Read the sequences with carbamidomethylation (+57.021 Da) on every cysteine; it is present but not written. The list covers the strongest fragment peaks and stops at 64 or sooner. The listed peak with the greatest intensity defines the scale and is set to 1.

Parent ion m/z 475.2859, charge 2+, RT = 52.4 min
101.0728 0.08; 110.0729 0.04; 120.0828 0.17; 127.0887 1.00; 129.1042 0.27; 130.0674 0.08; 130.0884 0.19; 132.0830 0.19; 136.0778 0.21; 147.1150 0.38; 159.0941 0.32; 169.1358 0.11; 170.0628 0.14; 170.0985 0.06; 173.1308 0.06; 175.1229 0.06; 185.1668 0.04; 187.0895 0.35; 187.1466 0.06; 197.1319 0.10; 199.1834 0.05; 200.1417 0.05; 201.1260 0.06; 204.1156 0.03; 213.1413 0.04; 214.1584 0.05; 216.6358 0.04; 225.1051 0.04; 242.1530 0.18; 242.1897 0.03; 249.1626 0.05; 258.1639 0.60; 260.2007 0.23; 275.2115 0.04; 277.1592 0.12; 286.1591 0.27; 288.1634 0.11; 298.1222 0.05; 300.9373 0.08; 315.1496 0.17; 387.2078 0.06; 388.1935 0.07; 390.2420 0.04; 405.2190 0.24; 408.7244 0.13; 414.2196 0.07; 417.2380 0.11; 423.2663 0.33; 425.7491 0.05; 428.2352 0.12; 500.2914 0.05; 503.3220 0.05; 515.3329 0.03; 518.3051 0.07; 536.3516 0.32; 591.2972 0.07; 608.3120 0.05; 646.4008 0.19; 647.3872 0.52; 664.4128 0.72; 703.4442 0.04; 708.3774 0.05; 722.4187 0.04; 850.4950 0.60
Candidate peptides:
1. VWQLYLK: 99%
Precursor error: +14.7 ppm; Measured neutral mass: 948.557 Da
Peak identities:
- 101.07: imm(Q)
- 129.10: y1-H2O
- 130.09: y1-NH3
- 136.08: imm(Y)
- 147.12: y1
- 159.09: imm(W)
- 214.16: int(QL-CO)
- 242.15: int(QL)
- 242.19: y2-H2O
- 249.16: int(LY-CO)
- 258.16: a2
- 260.20: y2
- 277.16: int(LY)
- 286.16: b2
- 315.15: int(WQ)
- 390.24: int(LYL)
- 405.22: int(QLY)
- 414.22: b3
- 417.24: y6-NH3²⁺
- 423.27: y3
- 425.75: y6²⁺
- 428.24: int(WQL)
- 518.31: int(QLYL)
- 536.35: y4
- 591.30: int(WQLY)
- 647.39: y5-NH3
- 664.41: y5
- 850.50: y6

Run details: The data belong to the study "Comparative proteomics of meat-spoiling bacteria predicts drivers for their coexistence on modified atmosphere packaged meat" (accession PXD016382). Sample conditions: material: bacterial cells; medium: meat simulation medium; time: exponential growth phase. Enzyme used for proteolysis: trypsin. Mass spectrometer: Q Exactive HF-X. Fragmentation method: HCD.